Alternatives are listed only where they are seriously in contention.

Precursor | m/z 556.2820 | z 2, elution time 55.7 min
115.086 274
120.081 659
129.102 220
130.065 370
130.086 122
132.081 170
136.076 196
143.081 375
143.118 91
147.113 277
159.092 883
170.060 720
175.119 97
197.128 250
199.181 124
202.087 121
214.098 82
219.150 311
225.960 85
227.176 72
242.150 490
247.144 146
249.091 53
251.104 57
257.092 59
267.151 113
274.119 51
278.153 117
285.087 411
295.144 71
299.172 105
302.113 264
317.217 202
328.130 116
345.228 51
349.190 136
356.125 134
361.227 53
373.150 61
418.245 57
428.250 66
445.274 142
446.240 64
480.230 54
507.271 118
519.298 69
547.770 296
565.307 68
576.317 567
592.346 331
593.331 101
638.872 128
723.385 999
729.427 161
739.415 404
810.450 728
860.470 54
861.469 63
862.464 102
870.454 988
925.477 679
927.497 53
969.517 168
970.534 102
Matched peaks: 147.113 = y1; 317.217 = y3; 445.274 = y4; 592.346 = y5; 739.415 = y6; 810.450 = y7; 925.477 = y8; 302.113 = b2; 373.150 = b3; 129.102 = y1-H2O; 130.086 = y1-NH3; 428.250 = y4-NH3; 274.119 = a2; 547.770 = precursor-NH3 2+; 299.172 = internal-QGL; 446.240 = internal-FQGL; 120.081 = Imm-F; 159.092 = Imm-W
Assignment: WDAFFQGLK (99%)
Elemental formula: C55H74N12O13 | Precursor error: -0.3 ppm | Matched intensity: 38% | Neutral mass: 1110.549 Da

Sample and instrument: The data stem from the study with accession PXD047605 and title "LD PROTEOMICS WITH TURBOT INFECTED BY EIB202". This one is from Scophthalmus maximus. Sample details: material: liver lipid droplets; time: 48 hours post-injection; treatment: PBS injection (control). Digestion enzyme: trypsin. Acquisition details: instrument Q Exactive HF, fragmentation HCD.